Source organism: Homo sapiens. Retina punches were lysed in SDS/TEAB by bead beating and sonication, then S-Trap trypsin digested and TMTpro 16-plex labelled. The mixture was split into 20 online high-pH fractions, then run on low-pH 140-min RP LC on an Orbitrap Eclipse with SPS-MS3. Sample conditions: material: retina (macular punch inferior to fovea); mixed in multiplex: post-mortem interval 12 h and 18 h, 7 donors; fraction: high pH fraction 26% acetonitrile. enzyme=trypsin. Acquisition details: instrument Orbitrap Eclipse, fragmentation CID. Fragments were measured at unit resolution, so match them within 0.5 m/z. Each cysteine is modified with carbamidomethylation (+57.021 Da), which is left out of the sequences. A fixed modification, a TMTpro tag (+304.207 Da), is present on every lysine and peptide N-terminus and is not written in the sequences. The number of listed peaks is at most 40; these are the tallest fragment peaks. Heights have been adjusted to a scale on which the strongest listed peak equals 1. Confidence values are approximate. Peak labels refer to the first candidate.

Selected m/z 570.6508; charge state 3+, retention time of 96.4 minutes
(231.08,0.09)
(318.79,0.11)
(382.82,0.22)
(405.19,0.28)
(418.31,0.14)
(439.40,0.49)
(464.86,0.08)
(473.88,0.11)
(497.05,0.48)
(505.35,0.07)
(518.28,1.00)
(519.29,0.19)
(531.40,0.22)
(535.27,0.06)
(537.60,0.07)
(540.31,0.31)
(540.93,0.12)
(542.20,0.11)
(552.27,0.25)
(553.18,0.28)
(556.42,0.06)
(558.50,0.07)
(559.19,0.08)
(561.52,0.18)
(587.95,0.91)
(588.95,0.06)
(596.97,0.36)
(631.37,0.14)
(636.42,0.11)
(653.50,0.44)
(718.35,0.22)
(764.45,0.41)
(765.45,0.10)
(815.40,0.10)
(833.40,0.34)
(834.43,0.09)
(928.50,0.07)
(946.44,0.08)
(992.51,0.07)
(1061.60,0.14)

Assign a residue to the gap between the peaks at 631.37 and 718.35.
The peaks are 86.98 apart, matching serine (S) with residue mass 87.03.

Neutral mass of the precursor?
It comes to 1708.931 Da, via (m/z − 1.00728) × 3.

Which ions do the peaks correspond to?
- 405.19: y3
- 518.28: y4
- 631.37: y5
- 718.35: y6
- 833.40: y7
- 946.44: y8
- 473.88: y8++
- 418.31: b1
- 636.42: b3
- 318.79: b3++
- 764.45: b4
- 382.82: b4++
- 439.40: b5++
- 992.51: b6
- 497.05: b6++
- 540.31: b7++
- 596.97: b8++
- 653.50: b9++
- 815.40: y7-H2O
- 928.50: y8-H2O
- 464.86: y8-H2O++
- 1061.60: b7-H2O
- 531.40: b7-H2O++
- 587.95: b8-H2O++
- 519.29: y4 13C
- 765.45: b4 13C
- 834.43: y7 13C

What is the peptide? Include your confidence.
IFAQLDSIIDDR
Confidence in the match: 99%
Close rivals: none

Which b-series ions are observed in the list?
b1, b3, b4, b5, b6, b7, b8 and b9.

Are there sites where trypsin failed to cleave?
It has none.

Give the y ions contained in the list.
y3, y4, y5, y6, y7 and y8.